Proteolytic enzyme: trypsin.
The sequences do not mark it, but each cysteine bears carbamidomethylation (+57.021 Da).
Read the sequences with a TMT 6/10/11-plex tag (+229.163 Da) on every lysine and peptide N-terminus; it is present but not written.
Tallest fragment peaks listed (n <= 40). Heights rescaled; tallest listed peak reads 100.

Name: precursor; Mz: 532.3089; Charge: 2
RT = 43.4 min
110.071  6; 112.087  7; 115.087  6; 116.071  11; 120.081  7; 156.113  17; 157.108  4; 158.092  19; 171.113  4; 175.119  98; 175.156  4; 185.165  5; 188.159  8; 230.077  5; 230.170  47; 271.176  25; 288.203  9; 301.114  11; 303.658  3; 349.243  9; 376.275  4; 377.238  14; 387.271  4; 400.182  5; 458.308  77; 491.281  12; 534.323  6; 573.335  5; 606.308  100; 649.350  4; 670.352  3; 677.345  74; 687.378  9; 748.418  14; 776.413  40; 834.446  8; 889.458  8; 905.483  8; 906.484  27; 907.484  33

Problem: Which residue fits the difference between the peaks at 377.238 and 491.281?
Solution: The distance between the peaks is 114.043, which fits the residue mass of asparagine (N), 114.043.

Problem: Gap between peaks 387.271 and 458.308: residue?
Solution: Here the gap is 71.037, a match for alanine (A) with its residue mass of 71.037.

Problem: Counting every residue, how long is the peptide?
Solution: 7 residues.

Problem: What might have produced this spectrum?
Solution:
  FNDAVIR (almost certain)

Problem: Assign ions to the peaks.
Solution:
  112.087 immonium R-NH3
  120.081 immonium F
  157.108 y1-H2O
  158.092 y1-NH3
  171.113 internal AV
  175.119 y1
  230.077 internal ND
  230.170 whole tag
  271.176 y2-NH3
  288.203 y2
  301.114 internal NDA
  349.243 a1
  377.238 b1
  387.271 y3
  400.182 internal NDAV
  458.308 y4
  491.281 b2
  573.335 y5
  606.308 b3
  649.350 a4
  670.352 y6-NH3
  677.345 b4
  687.378 y6
  748.418 a5
  776.413 b5

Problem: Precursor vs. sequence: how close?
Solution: The theoretical value, m/z 532.3085, yields a relative error of +0.7 ppm.